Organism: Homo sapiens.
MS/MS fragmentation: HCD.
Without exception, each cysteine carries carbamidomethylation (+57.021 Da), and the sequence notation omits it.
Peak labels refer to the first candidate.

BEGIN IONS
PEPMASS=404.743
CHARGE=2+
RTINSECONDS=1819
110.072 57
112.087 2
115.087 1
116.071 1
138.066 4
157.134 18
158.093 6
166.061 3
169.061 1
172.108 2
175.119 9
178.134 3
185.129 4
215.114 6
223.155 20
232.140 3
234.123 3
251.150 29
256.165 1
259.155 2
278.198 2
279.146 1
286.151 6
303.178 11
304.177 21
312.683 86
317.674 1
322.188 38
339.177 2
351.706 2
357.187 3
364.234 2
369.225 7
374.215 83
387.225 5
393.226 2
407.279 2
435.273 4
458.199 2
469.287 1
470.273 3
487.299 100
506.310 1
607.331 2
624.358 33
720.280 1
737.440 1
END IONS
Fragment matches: 110.072 Imm-H, 112.087 Imm-R-NH3, 157.134 a2, 158.093 y1-NH3, 175.119 y1, 185.129 b2, 215.114 y2-NH3, 223.155 int LH-CO, 232.140 y2, 251.150 int LH, 256.165 int LAA, 286.151 y3-NH3, 303.178 y3, 304.177 b3-H2O, 312.683 y6 2+, 322.188 b3, 357.187 y4-NH3, 364.234 int LHL, 369.225 y7 2+, 374.215 y4, 393.226 int HLAA, 407.279 a4, 435.273 b4, 470.273 y5-NH3, 487.299 y5, 506.310 b5, 607.331 y6-NH3, 624.358 y6, 737.440 y7
Possible sequences:
  ALHLAAGR	99%
Modified residues: none | Formula: C35H61N13O9 | Bond coverage: 7 of 7 | Protein's organism: Homo sapiens | Neutral mass: 807.471 Da